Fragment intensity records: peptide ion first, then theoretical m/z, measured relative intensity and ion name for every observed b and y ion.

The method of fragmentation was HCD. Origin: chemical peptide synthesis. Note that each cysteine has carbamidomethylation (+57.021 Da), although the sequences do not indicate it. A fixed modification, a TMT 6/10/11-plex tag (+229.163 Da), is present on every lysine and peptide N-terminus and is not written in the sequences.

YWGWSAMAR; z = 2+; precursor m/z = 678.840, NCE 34
175.119	999	y1
393.234	777	b1
535.266	111	y5
579.313	222	b2
636.334	333	b3
778.366	333	y7
822.414	222	b4
909.446	222	b5
964.446	555	y8
980.483	444	b6
1111.523	222	b7
1182.560	111	b8

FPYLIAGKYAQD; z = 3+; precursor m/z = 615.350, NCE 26
262.103	140	y2
333.140	60	y3
377.239	50	b1
491.264	90	y7++
496.204	50	y4
547.806	50	y8++
637.355	280	b3
674.923	480	b8++
750.439	999	b4
756.455	280	b9++
791.974	519	b10++
863.523	220	b5
910.483	400	y6
981.520	410	y7
1094.604	60	y8

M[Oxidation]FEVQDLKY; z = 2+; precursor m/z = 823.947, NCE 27
377.206	240	b1
524.274	70	b2
539.339	210	y2
652.423	999	y3
653.317	190	b3
733.410	719	b8++
752.385	130	b4
767.450	180	y4
880.444	100	b5
895.509	260	y5
994.577	290	y6
995.471	500	b6
1108.555	70	b7
1123.620	160	y7
1270.688	300	y8

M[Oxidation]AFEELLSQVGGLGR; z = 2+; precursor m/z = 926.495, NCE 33
175.119	999	y1
377.206	999	b1
773.426	999	y8
886.510	999	y9
1475.785	999	y14

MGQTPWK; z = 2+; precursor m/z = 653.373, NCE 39
361.211	310	b1
376.276	500	y1
418.232	190	b2
546.291	490	b3
562.355	130	y2
647.338	539	b4
659.408	999	y3
744.391	20	b5
760.456	220	y4
888.514	20	y5
930.471	70	b6
945.536	200	y6